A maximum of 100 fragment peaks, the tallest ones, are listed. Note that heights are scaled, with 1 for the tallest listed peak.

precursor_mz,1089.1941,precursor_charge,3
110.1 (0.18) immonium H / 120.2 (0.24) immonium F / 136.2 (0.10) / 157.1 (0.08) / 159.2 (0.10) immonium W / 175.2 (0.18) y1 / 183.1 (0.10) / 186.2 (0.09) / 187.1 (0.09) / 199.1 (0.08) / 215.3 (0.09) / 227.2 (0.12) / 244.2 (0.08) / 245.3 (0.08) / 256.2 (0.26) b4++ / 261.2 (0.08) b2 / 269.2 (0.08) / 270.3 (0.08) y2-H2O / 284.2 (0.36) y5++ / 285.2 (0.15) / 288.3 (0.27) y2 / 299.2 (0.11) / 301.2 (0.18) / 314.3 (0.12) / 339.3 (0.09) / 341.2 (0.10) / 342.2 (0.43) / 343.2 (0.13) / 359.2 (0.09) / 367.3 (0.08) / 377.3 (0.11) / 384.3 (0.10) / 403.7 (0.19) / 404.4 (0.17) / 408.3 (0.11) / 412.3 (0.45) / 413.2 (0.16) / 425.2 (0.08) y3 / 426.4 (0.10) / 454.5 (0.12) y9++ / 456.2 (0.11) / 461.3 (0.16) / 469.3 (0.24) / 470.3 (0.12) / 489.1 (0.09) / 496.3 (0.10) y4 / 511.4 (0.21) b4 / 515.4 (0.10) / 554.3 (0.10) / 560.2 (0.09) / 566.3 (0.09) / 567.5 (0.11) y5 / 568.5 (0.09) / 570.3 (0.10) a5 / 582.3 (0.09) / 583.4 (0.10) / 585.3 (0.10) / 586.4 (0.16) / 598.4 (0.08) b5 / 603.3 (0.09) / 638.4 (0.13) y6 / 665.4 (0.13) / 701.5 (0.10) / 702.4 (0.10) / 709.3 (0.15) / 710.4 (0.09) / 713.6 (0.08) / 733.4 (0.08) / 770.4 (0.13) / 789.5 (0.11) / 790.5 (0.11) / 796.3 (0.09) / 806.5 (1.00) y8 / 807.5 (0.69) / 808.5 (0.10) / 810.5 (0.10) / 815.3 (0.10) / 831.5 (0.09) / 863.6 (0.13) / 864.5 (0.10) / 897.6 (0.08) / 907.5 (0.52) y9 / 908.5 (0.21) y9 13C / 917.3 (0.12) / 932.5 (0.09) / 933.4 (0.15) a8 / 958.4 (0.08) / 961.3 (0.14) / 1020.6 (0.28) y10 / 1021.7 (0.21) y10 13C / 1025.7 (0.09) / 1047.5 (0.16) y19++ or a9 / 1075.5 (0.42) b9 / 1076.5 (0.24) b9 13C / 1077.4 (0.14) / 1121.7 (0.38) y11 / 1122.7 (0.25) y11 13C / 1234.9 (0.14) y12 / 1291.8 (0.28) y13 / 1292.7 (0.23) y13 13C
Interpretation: MELHSDTFNPEDFPWQGLTLTPAAAAHIR, firm, 99%
Chemical formula: C147H217N39O44S; Calculated monoisotopic mass: 3264.5662 Da; Bonds covered: 16 of 28; Order taken from the database: M1-E2, L3-H4, D6-N9, P10-Q16, P22-A23

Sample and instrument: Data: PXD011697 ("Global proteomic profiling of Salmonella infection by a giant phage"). Cells pelleted, boiled in SDS buffer, separated on 12% SDS-PAGE, each lane cut into six slices, reduced (TCEP), alkylated (iodoacetamide), trypsin digested in gel; HPLC-ESI-MS/MS on Orbitrap Fusion Lumos. Conditions of this sample: organism: Salmonella enterica serovar Typhimurium; material: cells; medium: M9CA medium with glucose. Protein digestion was performed with trypsin. Which instrument? Orbitrap Fusion Lumos. Fragment m/z values are accurate only to about 0.5.